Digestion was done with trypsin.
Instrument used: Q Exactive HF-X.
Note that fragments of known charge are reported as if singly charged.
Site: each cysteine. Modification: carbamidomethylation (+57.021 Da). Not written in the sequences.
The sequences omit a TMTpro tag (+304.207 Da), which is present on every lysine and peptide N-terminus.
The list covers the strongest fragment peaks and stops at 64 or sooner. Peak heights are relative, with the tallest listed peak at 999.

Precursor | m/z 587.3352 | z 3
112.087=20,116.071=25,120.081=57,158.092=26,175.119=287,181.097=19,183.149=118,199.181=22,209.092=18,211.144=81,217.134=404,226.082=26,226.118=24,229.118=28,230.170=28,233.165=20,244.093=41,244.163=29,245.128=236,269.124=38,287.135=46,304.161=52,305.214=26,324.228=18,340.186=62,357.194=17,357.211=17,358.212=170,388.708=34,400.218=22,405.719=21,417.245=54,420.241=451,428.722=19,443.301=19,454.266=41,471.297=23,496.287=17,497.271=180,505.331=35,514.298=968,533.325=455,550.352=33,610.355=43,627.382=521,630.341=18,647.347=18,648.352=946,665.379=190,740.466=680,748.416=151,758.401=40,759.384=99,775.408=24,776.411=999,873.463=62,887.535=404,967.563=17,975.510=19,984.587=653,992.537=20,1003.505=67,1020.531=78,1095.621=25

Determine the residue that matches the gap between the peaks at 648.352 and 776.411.
The match is glutamine (Q): gap 128.059, residue mass 128.059.

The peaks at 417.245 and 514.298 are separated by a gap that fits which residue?
The match is proline (P): gap 97.053, residue mass 97.053.

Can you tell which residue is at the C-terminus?
The residue is arginine (R).

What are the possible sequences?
{"DLDQPFLLPIER": "confident, 99%"}

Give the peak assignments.
175.119,y(1)
304.161,y(2)
417.245,y(3)
514.298,y(4)
627.382,y(5)
740.466,y(6)
887.535,y(7)
984.587,y(8)
420.241,b(1)
533.325,b(2)
648.352,b(3)
776.411,b(4)
873.463,b(5)
1020.531,b(6)
158.092,y(1)-NH3
287.135,y(2)-NH3
400.218,y(3)-NH3
496.287,y(4)-H2O
497.271,y(4)-NH3
610.355,y(5)-NH3
967.563,y(8)-NH3
1095.621,y(9)-NH3
630.341,b(3)-H2O
758.401,b(4)-H2O
759.384,b(4)-NH3
1003.505,b(6)-NH3
505.331,a(2)
748.416,a(4)
992.537,a(6)
183.149,LP-CO internal
211.144,LP internal
217.134,PF-CO internal
226.118,QP internal
229.118,LD internal
244.093,DQ internal
245.128,PF internal
324.228,LLP internal
340.186,PIE internal
358.212,PFL internal
471.297,PFLL internal
112.087,imm R-NH3
120.081,imm F
305.214,whole tag

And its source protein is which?
Elongation factor Tu (TUFM, A0A9F2NV72), residues 261 to 272.

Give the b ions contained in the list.
b1, b2, b3, b4, b5 and b6.

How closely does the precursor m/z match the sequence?
The calculated m/z is 587.3353, so the error is -0.2 ppm.